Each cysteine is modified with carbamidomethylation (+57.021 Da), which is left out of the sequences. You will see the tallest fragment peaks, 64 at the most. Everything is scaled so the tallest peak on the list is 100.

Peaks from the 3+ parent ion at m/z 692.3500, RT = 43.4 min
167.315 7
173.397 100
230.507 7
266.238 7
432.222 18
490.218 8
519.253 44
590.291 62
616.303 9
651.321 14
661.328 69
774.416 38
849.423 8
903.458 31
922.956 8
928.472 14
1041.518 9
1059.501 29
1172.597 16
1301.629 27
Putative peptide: Q(+0.98)KDALEIEMLELAASAADR (0.70) / another sequence or form (0.30)
Neutral mass: 2074.028 Da
Fragment assignments:
432.22,y4
519.25,y5
590.29,y6
661.33,y7
774.42,y8
903.46,y9
928.47,b8
1059.50,b9
1172.60,b10
1301.63,b11
651.32,b11 2+
849.42,b16-NH3 2+

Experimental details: The sample under study is from Ferrimicrobium acidiphilum DSM 19497. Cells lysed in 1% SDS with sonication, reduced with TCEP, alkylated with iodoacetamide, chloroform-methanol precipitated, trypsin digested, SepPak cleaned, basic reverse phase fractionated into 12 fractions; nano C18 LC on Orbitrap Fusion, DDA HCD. Recorded for this sample: run type: fraction series; strain: DSM 19497; material: cells; fraction: basic reverse phase fraction 07. Enzyme: trypsin. Instrument and fragmentation method: Orbitrap Fusion, HCD.